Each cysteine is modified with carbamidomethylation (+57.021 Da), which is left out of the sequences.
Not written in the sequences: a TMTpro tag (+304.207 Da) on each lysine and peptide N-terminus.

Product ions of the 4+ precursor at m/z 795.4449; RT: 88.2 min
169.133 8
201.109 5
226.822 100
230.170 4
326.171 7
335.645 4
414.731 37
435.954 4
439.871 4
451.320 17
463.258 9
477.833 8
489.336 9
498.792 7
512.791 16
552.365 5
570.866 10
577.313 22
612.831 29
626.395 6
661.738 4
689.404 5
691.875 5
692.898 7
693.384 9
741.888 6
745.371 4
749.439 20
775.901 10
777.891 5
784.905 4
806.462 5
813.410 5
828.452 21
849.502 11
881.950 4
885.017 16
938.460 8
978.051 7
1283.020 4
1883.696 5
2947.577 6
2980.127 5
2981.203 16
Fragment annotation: 451.320 [y1], 477.833 [y3++], 570.866 [y5++], 692.898 [y7++], 749.439 [y8++], 849.502 [y10++], 885.017 [y11++], 978.051 [y12++], 489.336 [b2], 626.395 [b3], 828.452 [b5], 414.731 [b5++], 463.258 [b6++], 512.791 [b7++], 577.313 [b8++], 612.831 [b9++], 784.905 [b12++], 775.901 [b12-H2O++], 326.171 [internal-PVE]
Top hit: ALHSDPVEAWASIIEDADKAK (99%)
Mods: only the fixed ones
Formula: C124[13C]21H231N29[15N]6O43
Monoisotopic mass: 3177.7492 Da
Precursor error: +0.4 ppm
Explained intensity: 53%
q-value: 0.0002
Measured neutral mass: 3177.750 Da

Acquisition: Proteolysis: trypsin. Spectrometer: Orbitrap Fusion Lumos.